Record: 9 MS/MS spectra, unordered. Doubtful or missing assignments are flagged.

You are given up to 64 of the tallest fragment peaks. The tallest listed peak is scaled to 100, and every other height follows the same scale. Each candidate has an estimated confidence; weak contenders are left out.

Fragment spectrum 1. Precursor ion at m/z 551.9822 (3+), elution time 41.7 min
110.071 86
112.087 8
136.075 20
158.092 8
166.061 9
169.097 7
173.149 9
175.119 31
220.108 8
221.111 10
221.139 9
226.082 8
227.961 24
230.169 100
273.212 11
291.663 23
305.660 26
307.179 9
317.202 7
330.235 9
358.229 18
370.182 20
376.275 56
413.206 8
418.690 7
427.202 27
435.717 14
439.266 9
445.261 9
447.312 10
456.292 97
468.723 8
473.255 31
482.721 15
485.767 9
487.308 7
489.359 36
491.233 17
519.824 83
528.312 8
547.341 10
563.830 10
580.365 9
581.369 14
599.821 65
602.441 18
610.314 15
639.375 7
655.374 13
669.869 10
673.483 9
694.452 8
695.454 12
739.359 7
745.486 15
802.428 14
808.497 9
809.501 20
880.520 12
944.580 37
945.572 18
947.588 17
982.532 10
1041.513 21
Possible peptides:
1) [+229.1629]-N[+0.9840]QHENQAILK[+229.1629], more likely than not
2) [+229.1629]-NQ[+0.9840]HENQAILK[+229.1629], less likely
Too few site-determining ions to place the modification firmly.
Fragment assignments (first sequence): 110.071 -> Imm-H, 230.169 -> intact tag, 305.660 -> b3(2+), 317.202 -> a1, 370.182 -> b4(2+), 376.275 -> y1, 418.690 -> b5-17(2+), 427.202 -> b5(2+), 445.261 -> a2, 473.255 -> b2, 482.721 -> b6-17(2+), 489.359 -> y2, 491.233 -> b6(2+), 602.441 -> y3, 610.314 -> b3, 655.374 -> y9(2+), 673.483 -> y4, 739.359 -> b4

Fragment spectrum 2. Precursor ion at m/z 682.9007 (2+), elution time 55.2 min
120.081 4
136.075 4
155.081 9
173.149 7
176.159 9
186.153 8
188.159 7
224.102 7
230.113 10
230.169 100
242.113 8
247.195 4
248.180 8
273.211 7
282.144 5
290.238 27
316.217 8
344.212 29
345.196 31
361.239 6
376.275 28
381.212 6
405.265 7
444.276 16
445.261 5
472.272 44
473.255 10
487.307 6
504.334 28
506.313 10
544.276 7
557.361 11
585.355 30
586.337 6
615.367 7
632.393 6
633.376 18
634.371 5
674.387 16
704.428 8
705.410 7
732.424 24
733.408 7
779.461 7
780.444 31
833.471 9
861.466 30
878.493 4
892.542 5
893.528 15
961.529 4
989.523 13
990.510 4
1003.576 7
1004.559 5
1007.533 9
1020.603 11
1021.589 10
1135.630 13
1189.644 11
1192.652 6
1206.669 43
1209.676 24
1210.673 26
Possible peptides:
1) [+229.1629]-NQLFQ[+0.9840]QK[+229.1629], almost certain
Calculated mass: 1363.7865 Da
Precursor mass error: +0.2 ppm
Fragment assignments: 120.081 -> Imm-F, 230.169 -> intact tag, 316.217 -> a1, 344.212 -> b1, 376.275 -> y1, 444.276 -> a2, 472.272 -> b2, 487.307 -> y2-17, 504.334 -> y2, 557.361 -> a3, 585.355 -> b3, 615.367 -> y3-18, 633.376 -> y3, 674.387 -> precursor-17(2+), 704.428 -> a4, 732.424 -> b4, 780.444 -> y4, 833.471 -> a5, 861.466 -> b5, 893.528 -> y5, 961.529 -> a6, 989.523 -> b6, 1004.559 -> y6-17, 1021.589 -> y6

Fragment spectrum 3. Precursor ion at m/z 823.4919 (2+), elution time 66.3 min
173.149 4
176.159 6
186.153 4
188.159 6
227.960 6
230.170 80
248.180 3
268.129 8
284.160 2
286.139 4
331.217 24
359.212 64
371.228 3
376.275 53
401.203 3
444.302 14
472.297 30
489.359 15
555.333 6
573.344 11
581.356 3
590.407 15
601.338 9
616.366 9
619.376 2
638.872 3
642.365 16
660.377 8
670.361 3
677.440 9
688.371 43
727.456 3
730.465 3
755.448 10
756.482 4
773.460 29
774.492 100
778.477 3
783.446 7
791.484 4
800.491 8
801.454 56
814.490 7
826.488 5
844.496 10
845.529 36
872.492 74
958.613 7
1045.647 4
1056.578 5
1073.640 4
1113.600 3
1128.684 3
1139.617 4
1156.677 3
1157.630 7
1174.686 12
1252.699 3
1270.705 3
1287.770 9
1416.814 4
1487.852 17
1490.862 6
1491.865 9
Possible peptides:
1) [+229.1629]-EITS[+27.9949]LAPSTIK[+229.1629], highly likely
Calculated mass: 1644.9704 Da
Precursor mass error: -0.7 ppm
Fragment assignments: 230.170 -> intact tag, 268.129 -> int PST-18, 286.139 -> int PST, 331.217 -> a1, 359.212 -> b1, 376.275 -> y1, 401.203 -> int TS[+27.9949]LA, 444.302 -> a2, 472.297 -> b2, 489.359 -> y2, 555.333 -> b3-18, 573.344 -> b3, 590.407 -> y3, 660.377 -> a4, 670.361 -> b4-18, 677.440 -> y4, 688.371 -> b4, 756.482 -> y5-18, 773.460 -> a5, 774.492 -> y5, 783.446 -> b5-18, 801.454 -> b5, 814.490 -> precursor-18(2+), 844.496 -> a6, 845.529 -> y6, 872.492 -> b6, 958.613 -> y7, 1056.578 -> b8, 1073.640 -> y8, 1139.617 -> b9-18, 1156.677 -> y9-18, 1157.630 -> b9, 1174.686 -> y9, 1252.699 -> b10-18, 1270.705 -> b10, 1287.770 -> y10

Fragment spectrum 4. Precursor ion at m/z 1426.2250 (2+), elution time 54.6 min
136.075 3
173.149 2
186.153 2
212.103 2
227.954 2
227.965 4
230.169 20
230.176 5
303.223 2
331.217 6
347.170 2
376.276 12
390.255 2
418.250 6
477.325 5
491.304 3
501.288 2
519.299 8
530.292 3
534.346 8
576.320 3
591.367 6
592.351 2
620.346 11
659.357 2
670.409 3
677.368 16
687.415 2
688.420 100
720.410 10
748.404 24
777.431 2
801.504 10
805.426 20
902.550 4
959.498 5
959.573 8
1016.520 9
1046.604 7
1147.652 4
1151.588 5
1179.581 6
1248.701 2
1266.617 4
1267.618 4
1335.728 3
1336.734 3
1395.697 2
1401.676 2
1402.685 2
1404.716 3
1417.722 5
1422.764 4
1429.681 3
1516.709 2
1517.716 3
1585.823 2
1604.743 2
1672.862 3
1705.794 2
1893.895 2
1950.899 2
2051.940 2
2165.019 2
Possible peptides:
1) [+229.1629]-TSTTGAGPGGYSYSSTTSGTLPGGTK[+229.1629], more likely than not
Fragment assignments: 136.075 -> Imm-Y, 212.103 -> int GPG, 230.169 -> intact tag, 303.223 -> a1, 331.217 -> b1, 376.276 -> y1, 390.255 -> a2, 418.250 -> b2, 477.325 -> y2, 491.304 -> a3, 501.288 -> b3-18, 519.299 -> b3, 534.346 -> y3, 591.367 -> y4, 592.351 -> a4, 620.346 -> b4, 659.357 -> b5-18, 670.409 -> y5-18, 677.368 -> b5, 688.420 -> y5, 720.410 -> a6, 748.404 -> b6, 777.431 -> a7, 801.504 -> y6, 805.426 -> b7, 902.550 -> y7, 959.498 -> b9, 959.573 -> y8, 1016.520 -> b10, 1046.604 -> y9, 1147.652 -> y10, 1151.588 -> a11, 1179.581 -> b11, 1248.701 -> y11, 1266.617 -> b12, 1267.618 -> b12 M+1, 1335.728 -> y12, 1336.734 -> y12 M+1, 1417.722 -> precursor-17(2+), 1422.764 -> y13, 1429.681 -> b13, 1516.709 -> b14, 1585.823 -> y14, 1672.862 -> y15

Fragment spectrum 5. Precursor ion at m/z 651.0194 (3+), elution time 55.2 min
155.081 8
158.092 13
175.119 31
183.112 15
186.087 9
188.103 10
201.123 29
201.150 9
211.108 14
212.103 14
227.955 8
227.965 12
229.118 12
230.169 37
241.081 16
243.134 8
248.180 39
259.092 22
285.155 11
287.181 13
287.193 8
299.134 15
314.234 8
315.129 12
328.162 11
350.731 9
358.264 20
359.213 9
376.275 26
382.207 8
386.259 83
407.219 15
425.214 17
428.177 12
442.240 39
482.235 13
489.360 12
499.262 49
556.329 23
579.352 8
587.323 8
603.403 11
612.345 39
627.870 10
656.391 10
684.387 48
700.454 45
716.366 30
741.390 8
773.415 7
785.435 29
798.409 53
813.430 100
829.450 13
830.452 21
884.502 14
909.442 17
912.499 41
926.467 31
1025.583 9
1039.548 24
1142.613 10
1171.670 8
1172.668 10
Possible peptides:
1) [+229.1629]-GVP[+15.9949]GQEVIQGEIGPP[+15.9949]GR, more likely than not
Fragment assignments: 155.081 -> int GP, 158.092 -> y1-17, 175.119 -> y1, 183.112 -> int PP[+15.9949]-28, 186.087 -> int GQ, 201.123 -> int EV-28, 211.108 -> int PP[+15.9949], 229.118 -> int EV, 230.169 -> intact tag, 243.134 -> int EI, 287.193 -> b1, 299.134 -> int P[+15.9949]GQ, 315.129 -> int GQE, 328.162 -> y3-17, 358.264 -> a2, 386.259 -> b2, 425.214 -> y4-17, 428.177 -> int P[+15.9949]GQE, 442.240 -> y4, 482.235 -> y5-17, 499.262 -> y5, 556.329 -> b4, 612.345 -> y6, 656.391 -> a5, 684.387 -> b5, 741.390 -> y7, 785.435 -> a6, 798.409 -> y8, 813.430 -> b6, 884.502 -> a7, 909.442 -> y9-17, 912.499 -> b7, 926.467 -> y9, 1025.583 -> b8, 1039.548 -> y10

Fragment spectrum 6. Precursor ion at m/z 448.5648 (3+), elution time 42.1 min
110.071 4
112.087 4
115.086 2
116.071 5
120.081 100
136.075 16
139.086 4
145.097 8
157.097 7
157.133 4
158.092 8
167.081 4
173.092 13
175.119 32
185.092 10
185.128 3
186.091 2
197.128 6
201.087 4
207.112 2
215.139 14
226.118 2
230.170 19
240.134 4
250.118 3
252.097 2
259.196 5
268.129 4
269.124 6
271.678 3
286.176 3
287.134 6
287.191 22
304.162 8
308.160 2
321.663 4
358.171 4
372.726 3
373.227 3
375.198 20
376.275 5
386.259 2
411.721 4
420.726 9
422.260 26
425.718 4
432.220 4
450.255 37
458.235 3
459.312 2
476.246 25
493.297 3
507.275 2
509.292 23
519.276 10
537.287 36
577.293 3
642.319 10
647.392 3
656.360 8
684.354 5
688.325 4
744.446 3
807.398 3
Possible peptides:
1) [+229.1629]-GYSFT[-18.0106]TTAER, highly likely
Calculated mass: 1342.6720 Da
Precursor mass error: +0.4 ppm
Fragment assignments: 112.087 -> Imm-R-17, 120.081 -> Imm-F, 136.075 -> Imm-Y, 145.097 -> int TA-28, 157.097 -> int T[-18.0106]T-28, 158.092 -> y1-17, 167.081 -> int T[-18.0106]T-18, 173.092 -> int TA, 175.119 -> y1, 185.092 -> int T[-18.0106]T, 201.087 -> int AE, 230.170 -> intact tag, 259.196 -> a1, 287.134 -> y2-17, 287.191 -> b1, 304.162 -> y2, 321.663 -> y6-18(2+), 358.171 -> y3-17, 375.198 -> y3, 422.260 -> a2, 450.255 -> b2, 458.235 -> y4-18, 476.246 -> y4, 509.292 -> a3, 519.276 -> b3-18, 537.287 -> b3, 577.293 -> y5, 642.319 -> y6-18, 656.360 -> a4, 684.354 -> b4, 807.398 -> y7

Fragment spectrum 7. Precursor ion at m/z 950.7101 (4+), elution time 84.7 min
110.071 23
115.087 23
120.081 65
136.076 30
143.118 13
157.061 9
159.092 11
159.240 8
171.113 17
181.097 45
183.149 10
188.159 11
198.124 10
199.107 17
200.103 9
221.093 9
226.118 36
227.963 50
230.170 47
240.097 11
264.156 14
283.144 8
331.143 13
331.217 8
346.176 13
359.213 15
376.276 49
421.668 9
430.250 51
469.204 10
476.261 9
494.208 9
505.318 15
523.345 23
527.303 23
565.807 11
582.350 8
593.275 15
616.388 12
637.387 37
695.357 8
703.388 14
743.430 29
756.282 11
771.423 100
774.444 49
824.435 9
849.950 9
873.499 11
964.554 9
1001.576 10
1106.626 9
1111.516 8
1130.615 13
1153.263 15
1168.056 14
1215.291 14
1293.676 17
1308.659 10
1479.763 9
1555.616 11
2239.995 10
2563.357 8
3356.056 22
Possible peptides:
1) [+229.1629]-EAPPFPTFYGEPQQDGDDVWYEQVHNFK[+229.1629] selected as M+1, highly likely
Calculated mass: 3797.8044 Da
Fragment assignments: 110.071 -> Imm-H, 120.081 -> Imm-F, 136.076 -> Imm-Y, 159.092 -> Imm-W, 171.113 -> int PT-28, 181.097 -> int PT-18, 198.124 -> int PQ-28, 199.107 -> int PT, 221.093 -> int YG, 226.118 -> int PQ, 230.170 -> intact tag, 331.217 -> a1, 346.176 -> int FPT, 359.213 -> b1, 376.276 -> y1, 430.250 -> b2, 469.204 -> int TFYG, 523.345 -> y2, 527.303 -> b3, 565.807 -> y7(2+), 637.387 -> y3, 743.430 -> a5, 771.423 -> b5, 774.444 -> y4, 1001.576 -> y6, 1130.615 -> y7, 1293.676 -> y8, 1479.763 -> y9

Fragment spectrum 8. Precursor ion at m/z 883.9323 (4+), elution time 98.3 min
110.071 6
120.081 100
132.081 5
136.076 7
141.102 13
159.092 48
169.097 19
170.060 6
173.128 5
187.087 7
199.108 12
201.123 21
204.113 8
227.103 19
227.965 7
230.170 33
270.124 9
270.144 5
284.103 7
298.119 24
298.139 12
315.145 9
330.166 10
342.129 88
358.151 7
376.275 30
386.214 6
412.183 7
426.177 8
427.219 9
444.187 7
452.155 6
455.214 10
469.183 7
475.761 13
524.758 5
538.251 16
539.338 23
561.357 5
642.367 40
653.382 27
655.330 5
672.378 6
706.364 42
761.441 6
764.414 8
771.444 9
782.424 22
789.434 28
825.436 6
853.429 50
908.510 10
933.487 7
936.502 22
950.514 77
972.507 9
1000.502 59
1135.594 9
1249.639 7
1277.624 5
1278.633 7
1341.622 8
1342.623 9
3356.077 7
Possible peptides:
1) [+229.1629]-M[+15.9949]ITDFFPEDITVEWQWNGQPAENYK[+229.1629], highly likely
Calculated mass: 3531.7063 Da
Precursor mass error: -1.7 ppm
Fragment assignments: 120.081 -> Imm-F, 136.076 -> Imm-Y, 141.102 -> int PA-28, 159.092 -> Imm-W, 169.097 -> int PA, 173.128 -> int TV-28, 199.108 -> int PE-28, 201.123 -> int TV, 227.103 -> int PE, 230.170 -> intact tag, 298.139 -> int PAE, 315.145 -> int WQ, 330.166 -> int ITD, 342.129 -> int PED, 358.151 -> int WNG, 376.275 -> y1, 412.183 -> int PAEN, 426.177 -> int EWQ-18, 444.187 -> int EWQ, 455.214 -> int PEDI, 475.761 -> y6(2+), 539.338 -> y2, 642.367 -> b4-64, 653.382 -> y3, 655.330 -> int PEDITV, 706.364 -> b4, 764.414 -> y4-18, 782.424 -> y4, 789.434 -> b5-64, 825.436 -> a5, 853.429 -> b5, 933.487 -> y6-17, 936.502 -> b6-64, 950.514 -> y6, 972.507 -> a6, 1000.502 -> b6, 1135.594 -> y8, 1249.639 -> y9, 1277.624 -> b9-64, 1278.633 -> b9-64 M+1, 1341.622 -> b9, 1342.623 -> b9 M+1

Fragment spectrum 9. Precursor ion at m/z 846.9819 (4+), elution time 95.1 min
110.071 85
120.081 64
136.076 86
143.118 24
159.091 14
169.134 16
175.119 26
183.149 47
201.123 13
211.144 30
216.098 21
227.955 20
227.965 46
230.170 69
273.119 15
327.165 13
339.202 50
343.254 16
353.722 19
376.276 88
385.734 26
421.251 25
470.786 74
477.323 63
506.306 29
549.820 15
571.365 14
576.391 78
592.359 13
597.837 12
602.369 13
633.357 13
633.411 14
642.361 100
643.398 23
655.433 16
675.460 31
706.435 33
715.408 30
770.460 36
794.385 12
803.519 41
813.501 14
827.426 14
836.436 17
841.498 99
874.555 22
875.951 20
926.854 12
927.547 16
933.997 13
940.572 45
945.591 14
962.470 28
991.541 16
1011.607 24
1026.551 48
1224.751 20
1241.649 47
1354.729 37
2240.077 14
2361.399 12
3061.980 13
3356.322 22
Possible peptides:
1) [+229.1629]-IQALDAVASNAVLGLSQNTPVM[+15.9949]AAGAVVTK[+229.1629] selected as M+1, more likely than not
2) [+229.1629]-IQALDAVASNAVLGLSQNTP[+15.9949]VMAAGAVVTK[+229.1629] selected as M+1, less likely
Too few site-determining ions to place the modification firmly.
Fragment assignments (first sequence): 230.170 -> intact tag, 273.119 -> int ASN, 343.254 -> b1, 376.276 -> y1, 477.323 -> y2, 576.391 -> y3, 655.433 -> b4, 675.460 -> y4, 770.460 -> b5, 803.519 -> y6, 813.501 -> a6, 841.498 -> b6, 874.555 -> y7, 940.572 -> b7, 945.591 -> y8, 1011.607 -> b8, 1224.751 -> y11-64

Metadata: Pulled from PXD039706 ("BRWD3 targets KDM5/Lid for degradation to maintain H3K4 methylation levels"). The analysed material came from Drosophila melanogaster. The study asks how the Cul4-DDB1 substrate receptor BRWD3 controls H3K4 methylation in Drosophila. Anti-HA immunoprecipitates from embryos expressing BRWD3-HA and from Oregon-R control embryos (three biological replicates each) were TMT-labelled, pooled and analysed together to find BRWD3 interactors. enzyme=trypsin. Which instrument and fragmentation? Orbitrap Fusion and HCD.